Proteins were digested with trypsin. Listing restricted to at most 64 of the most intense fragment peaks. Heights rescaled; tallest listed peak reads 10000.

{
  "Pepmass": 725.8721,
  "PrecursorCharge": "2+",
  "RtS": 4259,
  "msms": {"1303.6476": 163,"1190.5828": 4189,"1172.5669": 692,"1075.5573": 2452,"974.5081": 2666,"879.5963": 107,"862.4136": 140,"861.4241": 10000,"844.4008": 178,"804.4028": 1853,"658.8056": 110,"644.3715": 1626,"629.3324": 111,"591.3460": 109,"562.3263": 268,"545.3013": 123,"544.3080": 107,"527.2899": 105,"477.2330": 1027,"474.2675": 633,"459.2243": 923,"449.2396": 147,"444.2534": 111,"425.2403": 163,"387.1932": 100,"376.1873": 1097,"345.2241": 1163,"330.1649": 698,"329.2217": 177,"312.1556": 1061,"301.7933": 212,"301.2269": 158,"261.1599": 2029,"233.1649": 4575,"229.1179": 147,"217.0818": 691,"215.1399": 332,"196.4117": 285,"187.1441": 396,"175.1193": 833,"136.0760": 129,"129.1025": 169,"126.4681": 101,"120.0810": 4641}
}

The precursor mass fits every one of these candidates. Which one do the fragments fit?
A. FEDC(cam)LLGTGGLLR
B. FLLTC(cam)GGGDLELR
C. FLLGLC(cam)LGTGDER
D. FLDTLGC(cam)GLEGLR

D. b and y ions matched: 2 for A, 4 for B, 4 for C and 12 for D.

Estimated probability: 0.99
Peak assignments: 120.0810 is F immonium | 175.1193 is y1 | 187.1441 is int. TL-28 | 215.1399 is int. TL | 217.0818 is int. DT | 229.1179 is int. LD | 233.1649 is a2 | 261.1599 is b2 | 312.1556 is int. LDT-18 | 330.1649 is int. LDT | 345.2241 is y3 | 376.1873 is b3 | 449.2396 is a4 | 459.2243 is b4-18 | 474.2675 is y4 | 477.2330 is b4 | 629.3324 is b6-18 | 644.3715 is y6 | 804.4028 is y7 | 844.4008 is y8-17 | 861.4241 is y8 | 974.5081 is y9 | 1075.5573 is y10 | 1172.5669 is y11-18 | 1190.5828 is y11